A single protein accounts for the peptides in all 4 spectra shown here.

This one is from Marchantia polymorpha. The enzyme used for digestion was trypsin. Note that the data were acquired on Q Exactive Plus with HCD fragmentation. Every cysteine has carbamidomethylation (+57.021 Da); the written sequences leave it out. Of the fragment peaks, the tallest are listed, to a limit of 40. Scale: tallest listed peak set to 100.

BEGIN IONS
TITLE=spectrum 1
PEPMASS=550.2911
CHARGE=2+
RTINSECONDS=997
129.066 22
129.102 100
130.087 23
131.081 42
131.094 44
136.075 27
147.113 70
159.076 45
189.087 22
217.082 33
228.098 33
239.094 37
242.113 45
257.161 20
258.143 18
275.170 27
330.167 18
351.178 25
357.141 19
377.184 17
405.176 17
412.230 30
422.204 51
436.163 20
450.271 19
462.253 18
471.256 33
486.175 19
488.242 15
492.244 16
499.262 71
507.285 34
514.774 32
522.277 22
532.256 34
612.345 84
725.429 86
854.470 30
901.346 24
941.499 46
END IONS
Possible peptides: {"ASSELLSHQK": "99%"}
Fragment assignments:
* 129.102 = y1-18
* 725.429 = y6
* 612.345 = y5
* 499.262 = y4
* 147.113 = y1
* 941.499 = y8
* 159.076 = b2
* 131.081 = a2
* 471.256 = y8^2
* 217.082 = internal SE
* 228.098 = b3-18
* 514.774 = y9^2
* 412.230 = y3
* 854.470 = y7
* 275.170 = y2
* 130.087 = y1-17
* 189.087 = internal SE-28
* 257.161 = y2-18
* 357.141 = b4-18
* 462.253 = y8-18^2
* 258.143 = y2-17
* 330.167 = internal SEL

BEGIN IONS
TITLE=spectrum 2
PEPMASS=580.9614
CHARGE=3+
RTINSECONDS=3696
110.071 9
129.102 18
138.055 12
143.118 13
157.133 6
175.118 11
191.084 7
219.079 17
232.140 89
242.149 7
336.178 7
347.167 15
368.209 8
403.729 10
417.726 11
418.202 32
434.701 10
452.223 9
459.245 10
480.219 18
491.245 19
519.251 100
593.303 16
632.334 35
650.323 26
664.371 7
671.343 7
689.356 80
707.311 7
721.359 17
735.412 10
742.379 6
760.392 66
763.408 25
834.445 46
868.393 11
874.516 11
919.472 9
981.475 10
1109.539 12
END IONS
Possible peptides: {"IDNHIGIAM[Oxidation]AGLTADGR": "99%"}
Fragment assignments:
* 519.251 = y5
* 232.140 = y2
* 689.356 = y7
* 760.392 = y8
* 834.445 = b8
* 632.334 = y6
* 418.202 = y4
* 650.323 = b6
* 763.408 = b7
* 491.245 = b9^2
* 480.219 = b4
* 219.079 = internal AM[Oxidation]
* 593.303 = b5
* 347.167 = y3
* 1109.539 = b11
* 417.726 = b8^2
* 175.118 = y1
* 735.412 = a7
* 981.475 = b9
* 452.223 = a4
* 110.071 = H immonium
* 671.343 = y7-18
* 191.084 = internal AM[Oxidation]-28
* 336.178 = y7-18^2
* 242.149 = internal GIA
* 742.379 = y8-18

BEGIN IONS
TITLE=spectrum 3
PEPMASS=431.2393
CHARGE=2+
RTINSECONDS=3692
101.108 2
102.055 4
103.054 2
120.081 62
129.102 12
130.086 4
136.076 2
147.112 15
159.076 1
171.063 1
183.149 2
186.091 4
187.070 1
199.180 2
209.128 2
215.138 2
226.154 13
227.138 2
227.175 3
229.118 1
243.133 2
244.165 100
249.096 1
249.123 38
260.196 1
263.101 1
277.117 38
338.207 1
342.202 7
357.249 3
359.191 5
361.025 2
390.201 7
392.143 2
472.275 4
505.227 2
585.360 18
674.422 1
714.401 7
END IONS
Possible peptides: {"FEILDPK": "99%"}
Fragment assignments:
* 244.165 = y2
* 120.081 = F immonium
* 249.123 = a2
* 277.117 = b2
* 585.360 = y5
* 147.112 = y1
* 226.154 = y2-18
* 129.102 = y1-18
* 390.201 = b3
* 342.202 = internal ILD
* 714.401 = y6
* 359.191 = y3
* 130.086 = y1-17
* 472.275 = y4
* 102.055 = E immonium
* 227.175 = internal IL
* 101.108 = K immonium
* 199.180 = internal IL-28
* 243.133 = internal EI
* 227.138 = y2-17
* 215.138 = internal EI-28
* 229.118 = internal LD

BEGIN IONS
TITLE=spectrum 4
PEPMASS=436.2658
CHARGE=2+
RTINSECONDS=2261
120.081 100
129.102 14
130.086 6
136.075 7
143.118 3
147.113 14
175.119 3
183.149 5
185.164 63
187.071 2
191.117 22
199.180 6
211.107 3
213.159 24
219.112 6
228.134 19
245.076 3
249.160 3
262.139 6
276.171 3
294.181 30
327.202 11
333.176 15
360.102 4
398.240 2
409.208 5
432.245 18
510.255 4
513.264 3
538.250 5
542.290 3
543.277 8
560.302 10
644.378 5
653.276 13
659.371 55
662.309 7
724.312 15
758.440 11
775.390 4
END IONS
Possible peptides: {"LVVQVADK": "99%"}
Fragment assignments:
* 185.164 = a2
* 659.371 = y6
* 213.159 = b2
* 228.134 = internal VQ
* 432.245 = y4
* 333.176 = y3
* 147.113 = y1
* 129.102 = y1-18
* 758.440 = y7
* 327.202 = internal VVQ
* 560.302 = y5
* 543.277 = y5-17
* 262.139 = y2
* 130.086 = y1-17
* 542.290 = y5-18
* 398.240 = internal VQVA
* 187.071 = internal AD

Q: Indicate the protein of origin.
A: Proteasome subunit alpha type (AXG93_138s1220, A0A176VNJ1).

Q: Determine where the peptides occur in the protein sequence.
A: ASSELLSHQK (52-61), IDNHIGIAMAGLTADGR (66-82), LVVQVADK (108-115), FEILDPK (220-226).

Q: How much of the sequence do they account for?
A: 42 of its 281 residues (15%).